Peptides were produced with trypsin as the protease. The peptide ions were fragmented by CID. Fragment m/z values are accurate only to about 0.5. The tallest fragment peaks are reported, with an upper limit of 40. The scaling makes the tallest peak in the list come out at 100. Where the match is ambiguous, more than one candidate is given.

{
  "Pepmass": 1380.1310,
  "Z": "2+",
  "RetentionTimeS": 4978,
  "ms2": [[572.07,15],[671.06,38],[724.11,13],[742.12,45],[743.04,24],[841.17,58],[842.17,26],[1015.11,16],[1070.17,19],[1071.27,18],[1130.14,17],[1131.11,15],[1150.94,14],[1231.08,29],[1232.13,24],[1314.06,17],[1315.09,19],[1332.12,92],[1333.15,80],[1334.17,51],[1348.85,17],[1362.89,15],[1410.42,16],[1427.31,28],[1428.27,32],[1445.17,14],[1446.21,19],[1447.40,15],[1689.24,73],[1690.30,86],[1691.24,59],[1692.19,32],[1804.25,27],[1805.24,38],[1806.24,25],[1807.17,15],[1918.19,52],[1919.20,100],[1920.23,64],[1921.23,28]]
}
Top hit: DDVELVAVNDPFITTDYM[Oxidation]TYM[Oxidation]FK - 0.99
Calculated mass: 2758.2394 Da; Share of listed intensity explained: 42%; Bond coverage: 11 of 22; Precursor neutral mass: 2758.247 Da
Fragment assignments:
572.07 b5
671.06 b6
724.11 b7-H2O
742.12 b7
743.04 b7 M+1
841.17 b8
842.17 b8 M+1
1015.11 y7
1070.17 b10
1130.14 y8
1131.11 y8 M+1
1150.94 y19^2+
1231.08 y9
1232.13 y9 M+1
1332.12 y10
1333.15 y10 M+1
1410.42 b13-NH3
1427.31 b13 or y11-H2O
1445.17 y11